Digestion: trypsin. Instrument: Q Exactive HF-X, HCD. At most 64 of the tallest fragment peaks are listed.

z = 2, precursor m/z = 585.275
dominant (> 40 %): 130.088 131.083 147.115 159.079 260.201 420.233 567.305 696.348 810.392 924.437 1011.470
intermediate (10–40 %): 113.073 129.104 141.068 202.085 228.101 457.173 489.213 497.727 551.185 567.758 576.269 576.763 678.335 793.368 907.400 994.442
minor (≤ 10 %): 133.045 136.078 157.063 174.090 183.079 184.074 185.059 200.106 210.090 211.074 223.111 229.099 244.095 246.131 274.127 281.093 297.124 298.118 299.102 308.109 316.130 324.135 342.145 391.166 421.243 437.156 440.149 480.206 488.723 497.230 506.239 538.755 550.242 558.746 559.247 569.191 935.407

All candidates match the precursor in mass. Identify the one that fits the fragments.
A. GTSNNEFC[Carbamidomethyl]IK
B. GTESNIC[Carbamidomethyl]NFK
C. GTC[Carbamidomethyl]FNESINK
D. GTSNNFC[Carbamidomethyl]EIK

Option: A; peptide: GTSNNEFC[Carbamidomethyl]IK.

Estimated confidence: 99%
Interpreted peaks: 129.104 y1-H2O, 130.088 y1-NH3, 131.083 a2, 133.045 imm C(cam), 141.068 b2-H2O, 147.115 y1, 159.079 b2, 174.090 internal SN-CO, 184.074 internal SN-H2O, 202.085 internal SN, 228.101 b3-H2O, 229.099 internal NN, 244.095 internal NE, 246.131 internal C[Carbamidomethyl]I-CO, 260.201 y2, 274.127 internal C[Carbamidomethyl]I, 298.118 internal SNN-H2O, 308.109 internal FC[Carbamidomethyl], 316.130 internal SNN, 342.145 b4-H2O, 391.166 internal NEF, 420.233 y3, 437.156 internal EFC[Carbamidomethyl], 457.173 b5-NH3, 497.230 y8-H2O^2, 497.727 y8-NH3^2, 506.239 y8^2, 550.242 internal EFC[Carbamidomethyl]I, 567.305 y4, 576.269 precursor-H2O^2, 576.763 precursor-NH3^2, 678.335 y5-H2O, 696.348 y5, 793.368 y6-NH3, 810.392 y6, 924.437 y7, 994.442 y8-NH3, 1011.470 y8